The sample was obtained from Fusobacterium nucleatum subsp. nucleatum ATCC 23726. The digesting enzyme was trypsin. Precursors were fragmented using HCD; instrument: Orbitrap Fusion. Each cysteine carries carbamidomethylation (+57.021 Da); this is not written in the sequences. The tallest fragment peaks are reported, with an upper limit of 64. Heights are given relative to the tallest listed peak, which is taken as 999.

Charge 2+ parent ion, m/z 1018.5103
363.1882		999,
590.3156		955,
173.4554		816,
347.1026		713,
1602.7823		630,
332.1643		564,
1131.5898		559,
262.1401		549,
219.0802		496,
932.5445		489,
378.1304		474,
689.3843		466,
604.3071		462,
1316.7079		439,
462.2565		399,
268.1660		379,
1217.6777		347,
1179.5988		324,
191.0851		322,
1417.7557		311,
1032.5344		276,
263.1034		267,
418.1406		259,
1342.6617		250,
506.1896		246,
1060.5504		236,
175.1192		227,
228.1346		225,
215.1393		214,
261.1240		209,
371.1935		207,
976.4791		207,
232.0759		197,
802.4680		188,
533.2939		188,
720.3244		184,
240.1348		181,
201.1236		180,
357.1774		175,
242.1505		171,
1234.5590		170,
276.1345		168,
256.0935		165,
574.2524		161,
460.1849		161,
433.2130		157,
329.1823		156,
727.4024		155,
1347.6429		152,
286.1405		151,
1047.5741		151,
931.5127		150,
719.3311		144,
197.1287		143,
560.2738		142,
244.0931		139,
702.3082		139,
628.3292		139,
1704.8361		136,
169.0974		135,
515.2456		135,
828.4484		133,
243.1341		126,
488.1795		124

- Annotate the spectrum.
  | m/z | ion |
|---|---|
| 363.1882 | y3 |
| 590.3156 | y6 |
| 1131.5898 | y11 |
| 262.1401 | y2 |
| 378.1304 | internal-FDD |
| 689.3843 | y7 |
| 1316.7079 | y13 |
| 462.2565 | y4 |
| 1417.7557 | y14 |
| 506.1896 | b5 |
| 1060.5504 | y10 |
| 228.1346 | internal-VGA |
| 976.4791 | b10 |
| 802.4680 | y8 |
| 533.2939 | y5 |
| 720.3244 | b7 |
| 1234.5590 | b12 |
| 276.1345 | b3 |
| 329.1823 | internal-KAE |
| 1347.6429 | b13 |
| 931.5127 | y9 |
| 702.3082 | b7-H2O |
| 488.1795 | b5-H2O |

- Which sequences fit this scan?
  GAFDDLTGKAEELVGAVTDK
Chance of being right: 99%
Looks chimeric with: M[Oxidation]AITPYYFSLIDLNSDR [z=2] - y1 175.1192, b2 219.0802, b3 332.1643, b4 433.2130, y5 604.3071, y6 719.3311, y9 1032.5344, y10 1179.5988, y11 1342.6617, y13 1602.7823